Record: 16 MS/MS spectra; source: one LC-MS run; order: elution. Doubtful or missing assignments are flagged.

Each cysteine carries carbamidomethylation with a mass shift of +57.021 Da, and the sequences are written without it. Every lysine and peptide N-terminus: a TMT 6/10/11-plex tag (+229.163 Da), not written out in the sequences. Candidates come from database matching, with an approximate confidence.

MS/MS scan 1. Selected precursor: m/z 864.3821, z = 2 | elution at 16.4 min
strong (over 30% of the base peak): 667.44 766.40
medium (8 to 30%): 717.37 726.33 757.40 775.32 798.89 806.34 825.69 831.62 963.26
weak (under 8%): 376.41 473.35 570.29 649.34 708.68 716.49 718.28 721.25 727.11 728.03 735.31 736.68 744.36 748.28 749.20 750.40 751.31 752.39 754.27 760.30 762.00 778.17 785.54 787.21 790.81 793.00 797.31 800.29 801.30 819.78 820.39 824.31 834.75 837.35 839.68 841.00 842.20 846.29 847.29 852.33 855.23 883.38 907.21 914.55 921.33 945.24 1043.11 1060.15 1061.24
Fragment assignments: y(1) = 376.41, y(2) = 473.35, y(3) = 570.29, y(4)-H2O = 649.34, y(4) = 667.44, b(6)-H3PO4 = 963.26
Potential peptides: {"S(ph)RS(ph)SSS(ph)PPPK": "long shot, 15%", "SRS(ph)S(ph)SS(ph)PPPK": "long shot, 15%", "S(ph)RSS(ph)SS(ph)PPPK": "long shot, 15%", "SRS(ph)SS(ph)S(ph)PPPK": "long shot, 10%"}
The site of the modification is ambiguous.

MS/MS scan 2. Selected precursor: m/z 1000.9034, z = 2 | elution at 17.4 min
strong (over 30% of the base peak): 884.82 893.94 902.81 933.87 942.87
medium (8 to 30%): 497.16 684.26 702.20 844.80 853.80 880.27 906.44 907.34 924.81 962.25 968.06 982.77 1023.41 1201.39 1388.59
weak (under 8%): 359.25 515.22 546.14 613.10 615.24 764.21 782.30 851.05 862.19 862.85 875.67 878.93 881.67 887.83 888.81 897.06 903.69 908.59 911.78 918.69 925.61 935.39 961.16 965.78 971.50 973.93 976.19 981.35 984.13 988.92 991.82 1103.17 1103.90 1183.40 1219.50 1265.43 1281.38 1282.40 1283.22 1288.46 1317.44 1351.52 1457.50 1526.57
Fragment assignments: y(3) = 359.25, y(5)-H3PO4 = 515.22, b(4) = 546.14, y(5) = 613.10, b(5)-H2O = 615.24, y(6) = 684.26, b(6)-H3PO4 = 702.20, y(8)-H2O = 862.19, y(8) = 880.27, p-H2O^2+ = 991.82, b(9)-H3PO4 = 1023.41, y(11)-H2O = 1183.40, y(11) = 1201.39, b(11)-H3PO4 = 1219.50, b(11) = 1317.44, y(12)-NH3 = 1351.52, b(12) = 1388.59, b(13)-H2O = 1457.50
Potential peptides: {"AASSSS(ph)PGS(ph)PVASS(ph)PSR": "long shot, 30%", "AASSS(ph)SPGS(ph)PVASS(ph)PSR": "long shot, 25%", "AASSSS(ph)PGS(ph)PVAS(ph)SPSR": "long shot, 15%", "AASSS(ph)SPGS(ph)PVAS(ph)SPSR": "long shot, 10%"}
The site of the modification is ambiguous.

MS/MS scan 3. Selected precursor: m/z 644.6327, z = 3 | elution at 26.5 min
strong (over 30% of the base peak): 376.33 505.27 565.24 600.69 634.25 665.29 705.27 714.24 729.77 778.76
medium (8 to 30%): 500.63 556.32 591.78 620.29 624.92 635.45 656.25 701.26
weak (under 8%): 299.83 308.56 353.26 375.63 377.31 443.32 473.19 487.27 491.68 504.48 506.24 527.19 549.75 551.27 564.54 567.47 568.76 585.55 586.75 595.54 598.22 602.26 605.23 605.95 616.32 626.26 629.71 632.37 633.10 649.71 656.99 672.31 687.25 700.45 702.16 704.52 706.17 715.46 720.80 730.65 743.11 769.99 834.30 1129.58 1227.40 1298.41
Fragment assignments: y(1) = 376.33, y(1) 13C = 377.31, y(2)-H2O = 487.27, y(6)^2+ = 500.63, y(2) = 505.27, y(2) 13C = 506.24, b(7)-H3PO4^2+ = 565.24, y(8)-H3PO4^2+ = 591.78, b(8)-H3PO4^2+ = 600.69, y(3)-H2O = 616.32, y(3) = 634.25, y(3) 13C = 635.45, b(8)^2+ = 649.71, b(9)-H3PO4^2+ = 665.29, y(4) = 705.27, y(4) 13C = 706.17, b(9)^2+ = 714.24, b(10)-H3PO4^2+ = 729.77, b(10)^2+ = 778.76, b(7)-H3PO4 = 1129.58, b(7) = 1227.40, b(8) = 1298.41
Potential peptides: {"ET(ph)LS(ph)LT(ph)LAEEK": "very likely, 85%"}
Precursor mass error: +0.7 ppm; Cleavages seen: 5 of 10

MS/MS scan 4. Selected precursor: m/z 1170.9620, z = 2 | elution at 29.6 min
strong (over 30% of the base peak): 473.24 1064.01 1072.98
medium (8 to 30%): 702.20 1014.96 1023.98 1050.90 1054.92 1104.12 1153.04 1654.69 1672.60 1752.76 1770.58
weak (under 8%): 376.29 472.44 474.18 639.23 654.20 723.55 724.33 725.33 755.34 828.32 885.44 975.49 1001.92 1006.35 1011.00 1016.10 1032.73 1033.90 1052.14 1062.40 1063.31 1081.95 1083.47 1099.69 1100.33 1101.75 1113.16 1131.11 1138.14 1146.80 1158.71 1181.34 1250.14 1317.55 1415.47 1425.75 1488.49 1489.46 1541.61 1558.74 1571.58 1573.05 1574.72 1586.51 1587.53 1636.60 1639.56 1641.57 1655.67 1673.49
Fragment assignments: y(1) = 376.29, y(2) or b(3) = 473.24, y(3) = 654.20, b(5) = 702.20, y(4) = 755.34, b(7)-H3PO4 = 828.32, b(8)-H3PO4 = 885.44, y(6) = 975.49, y(7) = 1062.40, y(7) 13C = 1063.31, b(10)-H3PO4 = 1181.34, y(10)-H3PO4 = 1317.55, y(10) = 1415.47, b(13)-H3PO4 = 1488.49, b(13)-H3PO4 13C = 1489.46, y(12)-H3PO4 = 1541.61, b(13) = 1586.51, b(13) 13C = 1587.53, y(12) = 1639.56, b(15)-H3PO4 or y(14)-H3PO4 = 1770.58
Potential peptides: {"GADNDGS(ph)GS(ph)ESGYTT(ph)PK": "likely, 80%"}

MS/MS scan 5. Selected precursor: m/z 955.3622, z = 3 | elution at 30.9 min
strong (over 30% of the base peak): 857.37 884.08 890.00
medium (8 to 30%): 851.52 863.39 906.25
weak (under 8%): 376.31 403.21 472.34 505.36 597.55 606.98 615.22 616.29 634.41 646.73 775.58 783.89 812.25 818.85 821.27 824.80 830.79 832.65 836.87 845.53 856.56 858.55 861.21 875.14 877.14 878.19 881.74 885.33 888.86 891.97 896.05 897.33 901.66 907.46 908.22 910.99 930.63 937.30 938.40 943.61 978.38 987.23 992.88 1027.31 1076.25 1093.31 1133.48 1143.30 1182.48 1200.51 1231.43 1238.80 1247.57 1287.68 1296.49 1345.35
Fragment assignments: y(5) = 615.22, b(8)^2+ = 646.73, y(7)-H3PO4 = 851.52
Potential peptides: {"RTEARS(ph)S(ph)DEENGPPS(ph)S(ph)PDLDR": "toss-up, 50%", "RT(ph)EARSS(ph)DEENGPPS(ph)S(ph)PDLDR": "long shot, 25%", "RT(ph)EARS(ph)SDEENGPPS(ph)S(ph)PDLDR": "long shot, 10%"}
The site of the modification is ambiguous.

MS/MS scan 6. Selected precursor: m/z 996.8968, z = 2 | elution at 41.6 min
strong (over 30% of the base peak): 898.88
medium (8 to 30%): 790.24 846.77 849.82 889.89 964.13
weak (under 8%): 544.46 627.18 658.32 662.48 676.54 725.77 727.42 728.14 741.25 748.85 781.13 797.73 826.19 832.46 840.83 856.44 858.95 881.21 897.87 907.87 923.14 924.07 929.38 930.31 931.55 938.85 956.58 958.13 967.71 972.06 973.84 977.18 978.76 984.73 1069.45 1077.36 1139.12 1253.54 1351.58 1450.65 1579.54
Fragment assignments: b(7)-H3PO4^2+ = 627.18, b(2) = 658.32, b(8)^2+ = 725.77, b(3)-H3PO4 = 727.42, b(9)-H3PO4^2+ = 741.25, b(9)^2+ = 790.24, y(7)-H3PO4 = 826.19, y(11)^2+ or b(10)^2+ = 846.77, b(4)-H3PO4 = 856.44, b(5) = 1069.45, b(7)-H3PO4 = 1253.54, b(7) = 1351.58, b(8) = 1450.65
Potential peptides: {"AKS(ph)EDS(ph)DVELS(ph)D": "very likely, 90%"}
Precursor mass error: -1.5 ppm; Cleavages seen: 5 of 11

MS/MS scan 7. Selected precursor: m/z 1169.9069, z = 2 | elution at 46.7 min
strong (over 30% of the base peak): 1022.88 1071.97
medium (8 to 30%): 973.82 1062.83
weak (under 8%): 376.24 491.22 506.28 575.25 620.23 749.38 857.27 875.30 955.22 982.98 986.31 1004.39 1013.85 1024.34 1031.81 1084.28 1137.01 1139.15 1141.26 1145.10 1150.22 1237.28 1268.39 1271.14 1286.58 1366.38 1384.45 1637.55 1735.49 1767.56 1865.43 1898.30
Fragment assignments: y(1) = 376.24, y(2) = 491.22, b(2) = 506.28, b(3)-H3PO4 = 575.25, y(3) = 620.23, y(4) = 749.38, b(5)-H3PO4 = 857.27, y(6)-H3PO4 = 875.30, b(5) = 955.22, y(7)-H3PO4 = 1004.39, b(6)-H3PO4 = 1024.34, y(7)-H2O = 1084.28, b(7) = 1237.28, b(8)-H3PO4 = 1268.39, y(9)-H3PO4 = 1286.58, b(8) = 1366.38, y(9) = 1384.45, y(12)-H3PO4 = 1735.49, b(13)-H3PO4 = 1865.43
Potential peptides: {"IYS(ph)S(ph)DS(ph)DEGS(ph)EEDK": "near certain, 98%"}
Precursor mass error: -1.3 ppm; Cleavages seen: 8 of 13

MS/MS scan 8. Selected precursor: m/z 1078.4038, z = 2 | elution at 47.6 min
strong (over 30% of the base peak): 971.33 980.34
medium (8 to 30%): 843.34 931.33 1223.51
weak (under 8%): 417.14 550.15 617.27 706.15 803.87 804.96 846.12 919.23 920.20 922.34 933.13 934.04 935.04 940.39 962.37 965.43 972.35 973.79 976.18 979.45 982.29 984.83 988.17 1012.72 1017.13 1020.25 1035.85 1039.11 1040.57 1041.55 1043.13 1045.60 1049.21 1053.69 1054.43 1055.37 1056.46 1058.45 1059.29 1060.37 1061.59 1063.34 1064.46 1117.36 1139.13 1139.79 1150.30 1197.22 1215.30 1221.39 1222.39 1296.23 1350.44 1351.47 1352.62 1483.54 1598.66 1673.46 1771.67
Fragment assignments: y(3) = 417.14, b(4)-H3PO4 = 550.15, y(5) = 617.27, y(7) = 843.34, b(7)-H3PO4 = 919.23, b(7) = 1017.13, y(9)-H3PO4 = 1041.55, b(9)-H3PO4 = 1215.30, y(15)-H3PO4 = 1771.67
Potential peptides: {"GPPS(ph)S(ph)SDS(ph)EPEAELER": "long shot, 35%", "GPPS(ph)SS(ph)DS(ph)EPEAELER": "long shot, 35%", "GPPSS(ph)S(ph)DS(ph)EPEAELER": "long shot, 20%"}
The site of the modification is ambiguous.

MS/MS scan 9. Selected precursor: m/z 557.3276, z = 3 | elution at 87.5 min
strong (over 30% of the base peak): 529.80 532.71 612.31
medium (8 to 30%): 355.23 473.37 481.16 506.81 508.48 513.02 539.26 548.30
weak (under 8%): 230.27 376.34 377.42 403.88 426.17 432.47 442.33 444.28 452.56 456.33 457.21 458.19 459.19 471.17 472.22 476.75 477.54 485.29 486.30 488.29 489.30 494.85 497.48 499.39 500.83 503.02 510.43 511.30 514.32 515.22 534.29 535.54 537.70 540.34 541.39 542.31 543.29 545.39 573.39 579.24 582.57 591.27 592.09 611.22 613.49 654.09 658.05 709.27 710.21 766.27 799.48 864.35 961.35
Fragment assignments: b(5)^2+ = 355.23, y(1) = 376.34, b(2) = 444.28, y(2) = 473.37, y(6)^2+ = 481.16, b(8)^2+ = 508.48, y(7)^2+ = 529.80, b(4) = 612.31, b(4) 13C = 613.49, b(5) = 709.27, b(5) 13C = 710.21, y(5) = 864.35, y(6) = 961.35
Potential peptides: {"TIPAPPPIT(ph)PK": "near certain, 99%"}
Precursor mass error: -0.7 ppm; Cleavages seen: 7 of 10

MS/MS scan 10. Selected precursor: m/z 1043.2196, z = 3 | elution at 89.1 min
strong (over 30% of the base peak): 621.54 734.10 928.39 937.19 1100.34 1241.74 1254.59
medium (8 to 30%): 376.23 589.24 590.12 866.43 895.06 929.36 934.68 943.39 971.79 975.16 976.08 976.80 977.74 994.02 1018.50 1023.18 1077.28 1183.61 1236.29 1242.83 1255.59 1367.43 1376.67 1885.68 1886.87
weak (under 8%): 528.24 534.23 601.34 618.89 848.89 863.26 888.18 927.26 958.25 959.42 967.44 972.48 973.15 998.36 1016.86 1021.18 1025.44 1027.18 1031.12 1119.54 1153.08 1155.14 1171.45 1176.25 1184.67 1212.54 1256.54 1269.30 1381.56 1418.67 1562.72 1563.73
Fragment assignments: y(1) = 376.23, y(10)^2+ = 621.54, y(13)^2+ = 734.10, b(9) = 928.39, b(9) 13C = 929.36, y(7) or b(20)-H2O^2+ = 934.68, y(17)^2+ = 937.19, b(20)^2+ or b(21)-H3PO4^2+ = 943.39, y(18)^2+ = 972.48, y(19)^2+ = 1023.18, b(10) = 1025.44, y(21)^2+ = 1100.34, y(22)-H2O^2+ = 1155.14, b(12) = 1183.61, b(12) 13C = 1184.67, y(10) = 1241.74, y(10) 13C = 1242.83, b(13) = 1254.59, b(13) 13C = 1255.59, b(29)-H2O^2+ = 1367.43, b(17)-H3PO4 = 1562.72, b(17)-H3PO4 13C = 1563.73, b(20) = 1885.68
Potential peptides: {"GAAAAATGQPGTAPAGT(ph)PGAPPLAGM(ox)AIVK as its M+1 isotope": "very likely, 90%"}
Cleavages seen: 8 of 29

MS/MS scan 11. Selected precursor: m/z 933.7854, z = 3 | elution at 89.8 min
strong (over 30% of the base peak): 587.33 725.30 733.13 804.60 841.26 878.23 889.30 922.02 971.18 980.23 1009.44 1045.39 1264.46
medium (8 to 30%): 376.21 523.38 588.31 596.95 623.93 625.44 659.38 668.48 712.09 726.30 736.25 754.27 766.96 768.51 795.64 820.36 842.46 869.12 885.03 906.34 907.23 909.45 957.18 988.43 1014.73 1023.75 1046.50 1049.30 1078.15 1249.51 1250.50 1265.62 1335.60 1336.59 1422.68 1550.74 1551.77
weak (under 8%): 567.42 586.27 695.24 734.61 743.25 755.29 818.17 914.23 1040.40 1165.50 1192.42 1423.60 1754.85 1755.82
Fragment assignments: y(1) = 376.21, y(7)^2+ = 523.38, b(4) = 586.27, y(3) = 587.33, y(3) 13C = 588.31, y(8)^2+ = 596.95, b(12)-H2O^2+ = 623.93, y(9)^2+ = 625.44, b(13)-H2O^2+ = 659.38, b(13)^2+ = 668.48, b(14)^2+ = 712.09, b(5) or y(11)^2+ = 733.13, y(4)-H2O = 736.25, y(5)-H3PO4 = 743.25, y(4) = 754.27, y(4) 13C = 755.29, b(15)-H2O^2+ = 766.96, y(12)^2+ = 768.51, b(16)^2+ = 804.60, y(13)^2+ = 818.17, b(6) = 820.36, y(5) = 841.26, b(17)^2+ = 878.23, b(18)^2+ = 906.34, y(16)-H2O^2+ = 909.45, b(19)-H2O^2+ = 971.18, b(19)^2+ = 980.23, y(6) = 988.43, b(20)^2+ = 1023.75, y(7) = 1045.39, y(7) 13C = 1046.50, b(11) = 1165.50, y(8) = 1192.42, y(9) = 1249.51, y(9) 13C = 1250.50, b(12) = 1264.46, b(12) 13C = 1265.62, b(13) = 1335.60, b(13) 13C = 1336.59, b(14) = 1422.68, b(14) 13C = 1423.60, b(15) = 1550.74, b(15) 13C = 1551.77, b(17) = 1754.85, b(17) 13C = 1755.82
Potential peptides: {"PTGTFSSGGGSVASQGFGFSS(ph)PNK": "very likely, 95%"}
Precursor mass error: +0.9 ppm; Cleavages seen: 14 of 23

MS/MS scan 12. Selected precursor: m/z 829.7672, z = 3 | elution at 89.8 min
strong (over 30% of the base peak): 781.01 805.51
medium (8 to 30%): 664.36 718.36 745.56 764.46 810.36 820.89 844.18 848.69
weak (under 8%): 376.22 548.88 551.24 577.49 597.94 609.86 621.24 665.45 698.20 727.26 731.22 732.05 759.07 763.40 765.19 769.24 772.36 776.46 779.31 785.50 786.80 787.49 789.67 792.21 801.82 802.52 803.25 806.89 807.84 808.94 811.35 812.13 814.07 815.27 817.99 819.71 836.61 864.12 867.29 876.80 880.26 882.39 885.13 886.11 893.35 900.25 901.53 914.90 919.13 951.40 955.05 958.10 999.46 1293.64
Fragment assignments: y(1) = 376.22, y(8)-H3PO4^2+ = 548.88, b(3) = 551.24, y(3) = 621.24, b(4) = 664.36, y(4) = 718.36, b(12)^2+ = 745.56, a(5) = 764.46, b(14)-H3PO4^2+ = 836.61, y(13)^2+ = 848.69, b(15)-H3PO4^2+ = 885.13, b(10) = 1293.64
Potential peptides: {"PSHLQPPSYGPVLS(ph)PMNK": "very likely, 95%"}
Precursor mass error: -0.0 ppm; Cleavages seen: 8 of 17

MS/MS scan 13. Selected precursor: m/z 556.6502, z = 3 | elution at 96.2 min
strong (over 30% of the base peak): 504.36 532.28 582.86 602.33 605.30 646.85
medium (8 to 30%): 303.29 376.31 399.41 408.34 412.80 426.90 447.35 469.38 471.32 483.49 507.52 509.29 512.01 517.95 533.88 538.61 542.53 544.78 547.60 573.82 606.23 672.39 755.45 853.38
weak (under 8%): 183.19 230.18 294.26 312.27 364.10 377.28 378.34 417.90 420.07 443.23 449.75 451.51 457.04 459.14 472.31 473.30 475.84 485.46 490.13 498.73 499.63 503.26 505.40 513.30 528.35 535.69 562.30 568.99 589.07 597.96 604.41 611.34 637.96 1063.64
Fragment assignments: y(4)^2+ = 303.29, y(1) = 376.31, y(1) 13C = 377.28, y(6)-H2O^2+ = 399.41, y(6)^2+ = 408.34, b(6)-H3PO4^2+ = 426.90, y(2) = 447.35, y(7)-H3PO4^2+ = 449.75, b(6)^2+ = 475.84, b(7)-H3PO4^2+ = 483.49, y(7)^2+ = 498.73, y(3) = 504.36, y(3) 13C = 505.40, b(7)^2+ = 532.28, b(8)-H3PO4^2+ = 533.88, b(9)-H3PO4^2+ = 562.30, b(8)-H2O^2+ = 573.82, b(8)^2+ = 582.86, b(10)-H3PO4^2+ = 597.96, b(9)-H2O^2+ = 602.33, y(4) = 605.30, y(4) 13C = 606.23, b(9)^2+ = 611.34, b(10)-H2O^2+ = 637.96, b(10)^2+ = 646.85, b(4) = 672.39, b(5)-H3PO4 = 755.45, b(5) = 853.38, b(7) = 1063.64
Potential peptides: {"ELSLT(ph)PITGAK": "near certain, 98%"}
Precursor mass error: -1.5 ppm; Cleavages seen: 7 of 10

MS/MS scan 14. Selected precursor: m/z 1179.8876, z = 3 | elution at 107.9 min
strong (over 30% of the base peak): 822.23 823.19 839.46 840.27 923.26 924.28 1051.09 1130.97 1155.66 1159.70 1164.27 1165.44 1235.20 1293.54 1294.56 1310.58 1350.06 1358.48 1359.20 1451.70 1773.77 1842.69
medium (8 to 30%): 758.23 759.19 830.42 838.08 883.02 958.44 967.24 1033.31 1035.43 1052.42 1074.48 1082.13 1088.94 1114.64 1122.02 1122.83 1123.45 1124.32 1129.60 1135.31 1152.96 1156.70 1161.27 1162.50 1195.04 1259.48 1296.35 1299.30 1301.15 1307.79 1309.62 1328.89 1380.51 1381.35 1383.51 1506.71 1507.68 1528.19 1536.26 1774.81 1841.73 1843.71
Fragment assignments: y(6) = 822.23, b(16)-H3PO4^2+ = 838.08, y(14)^2+ = 839.46, y(15)^2+ = 883.02, y(7) = 923.26, y(7) 13C = 924.28, y(17)^2+ = 967.24, b(9) or y(8)-H2O = 1033.31, b(19)-H2O^2+ = 1035.43, y(20)^2+ = 1122.83, b(21)^2+ = 1130.97, b(10)-H2O = 1162.50, y(9) = 1164.27, y(9) 13C = 1165.44, y(10)-H2O = 1259.48, b(11) = 1293.54, b(11) 13C = 1294.56, b(24)^2+ = 1307.79, y(23)^2+ = 1309.62, b(25)^2+ = 1358.48, b(12) = 1380.51
Potential peptides: {"VASSSSGNNFLSGS(ph)PASPMGDILQTPQFQM(ox)R as its M+1 isotope": "toss-up, 40%", "VASSSSGNNFLSGSPAS(ph)PMGDILQTPQFQM(ox)R as its M+1 isotope": "long shot, 10%", "VASSSSGNNFLS(ph)GSPASPMGDILQTPQFQM(ox)R as its M+1 isotope": "long shot, 5%"}
The site of the modification is ambiguous.

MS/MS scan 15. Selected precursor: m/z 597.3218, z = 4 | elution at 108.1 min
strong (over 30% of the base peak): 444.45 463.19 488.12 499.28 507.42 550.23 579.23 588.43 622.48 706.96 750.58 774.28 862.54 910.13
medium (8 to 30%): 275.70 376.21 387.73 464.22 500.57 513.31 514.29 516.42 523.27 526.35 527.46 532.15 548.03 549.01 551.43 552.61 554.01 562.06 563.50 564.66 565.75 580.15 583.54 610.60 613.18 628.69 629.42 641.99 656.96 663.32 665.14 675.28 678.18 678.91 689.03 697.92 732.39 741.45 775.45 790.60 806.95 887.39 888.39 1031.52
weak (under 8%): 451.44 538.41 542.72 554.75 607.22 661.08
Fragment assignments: y(3)^2+ = 275.70, y(1) = 376.21, y(2) = 463.19, y(2) 13C = 464.22, b(9)-H2O^2+ = 507.42, b(9)^2+ = 516.42, y(3) = 550.23, b(11)^2+ = 622.48, y(9)^2+ = 628.69, b(12)-H3PO4^2+ = 656.96, y(4) = 663.32, b(5) = 675.28, y(10)^2+ = 678.18, y(11)^2+ = 706.96, y(12)^2+ = 750.58, b(6) = 774.28, b(6) 13C = 775.45, y(13)^2+ = 806.95, b(15)^2+ = 862.54, b(7) = 887.39, b(7) 13C = 888.39, b(9) = 1031.52
Potential peptides: {"PSGGFVISGVLS(ph)PDTISSK": "very likely, 95%"}
Precursor mass error: -0.7 ppm; Cleavages seen: 11 of 18

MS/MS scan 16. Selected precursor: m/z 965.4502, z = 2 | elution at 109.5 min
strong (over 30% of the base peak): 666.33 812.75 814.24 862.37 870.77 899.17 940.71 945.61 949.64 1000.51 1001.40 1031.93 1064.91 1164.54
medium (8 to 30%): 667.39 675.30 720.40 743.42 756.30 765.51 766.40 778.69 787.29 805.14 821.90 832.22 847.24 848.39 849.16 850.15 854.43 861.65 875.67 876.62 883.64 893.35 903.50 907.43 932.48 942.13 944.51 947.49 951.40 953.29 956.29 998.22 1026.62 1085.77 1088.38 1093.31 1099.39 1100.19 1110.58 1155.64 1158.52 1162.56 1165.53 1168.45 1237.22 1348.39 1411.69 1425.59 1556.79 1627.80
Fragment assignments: y(7) = 675.30, b(6)-H3PO4 = 787.29, b(8) = 1168.45, b(11) = 1425.59, b(12) = 1556.79, b(13) = 1627.80
Potential peptides: {"SSLNSS(ph)PWSGLMALGN": "toss-up, 40%", "SSLNS(ph)SPWSGLMALGN": "long shot, 30%", "SSLNSSPWS(ph)GLMALGN": "long shot, 5%", "SS(ph)LNSSPWSGLMALGN": "long shot, 5%"}
The site of the modification is ambiguous.

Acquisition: The sample was prepared from Homo sapiens. The sample: strain: HEK293T; material: cells; extract: phosphopeptide enrichment (Fe-NTA); fraction: 1. The proteins were cleaved with trypsin. Peptides were fragmented with CID and the spectra were recorded on Orbitrap Fusion Lumos. Fragment m/z values are accurate only to about 0.5.